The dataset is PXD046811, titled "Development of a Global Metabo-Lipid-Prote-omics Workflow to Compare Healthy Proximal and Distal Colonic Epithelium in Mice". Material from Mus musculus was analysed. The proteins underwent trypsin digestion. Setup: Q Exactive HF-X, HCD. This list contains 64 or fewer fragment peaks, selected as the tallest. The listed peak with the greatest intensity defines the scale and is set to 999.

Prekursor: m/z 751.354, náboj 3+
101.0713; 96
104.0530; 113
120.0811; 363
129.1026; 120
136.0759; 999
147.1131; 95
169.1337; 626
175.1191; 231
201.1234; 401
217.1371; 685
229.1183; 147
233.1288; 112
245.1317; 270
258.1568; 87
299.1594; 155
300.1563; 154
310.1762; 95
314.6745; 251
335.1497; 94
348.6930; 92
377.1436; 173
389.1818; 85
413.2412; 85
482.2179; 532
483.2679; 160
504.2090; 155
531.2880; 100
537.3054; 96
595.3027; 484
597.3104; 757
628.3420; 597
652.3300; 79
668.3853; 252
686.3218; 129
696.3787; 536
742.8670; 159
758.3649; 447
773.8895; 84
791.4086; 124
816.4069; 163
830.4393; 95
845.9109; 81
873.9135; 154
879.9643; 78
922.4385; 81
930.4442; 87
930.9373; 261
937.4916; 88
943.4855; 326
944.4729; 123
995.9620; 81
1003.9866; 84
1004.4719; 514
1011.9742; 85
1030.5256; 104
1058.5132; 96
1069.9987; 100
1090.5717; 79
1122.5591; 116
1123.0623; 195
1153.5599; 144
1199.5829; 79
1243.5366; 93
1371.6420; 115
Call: LMFNDFLSSSSDKQN(+0.98)NLYK, very likely; else LMFNDFLSSSSDKQNN(+0.98)LYK, long shot
Calculated mass: 2251.0467 Da
Share of listed intensity explained: 36%
Protein: Hydroxymethylglutaryl-CoA synthase, mitochondrial (Hmgcs2, P54869)
Protein's organism: Mus musculus
Precursor neutral mass: 2251.040 Da
Order taken from the database: S8-Q14, N16-L17
Marked peaks, assuming the first: 101.0713 Imm-Q | 104.0530 Imm-M | 120.0811 Imm-F | 129.1026 y1-18 | 136.0759 Imm-Y | 147.1131 y1 | 217.1371 a2 | 245.1317 b2 | 310.1762 y2 | 377.1436 FND internal | 537.3054 y4 | 652.3300 y5 | 686.3218 y12^2 | 742.8670 y13^2 | 816.4069 y14^2 | 873.9135 y15^2 | 930.9373 y16^2 | 995.9620 y17-17^2 | 1004.4719 y17^2 | 1069.9987 y18^2 | 1371.6420 y12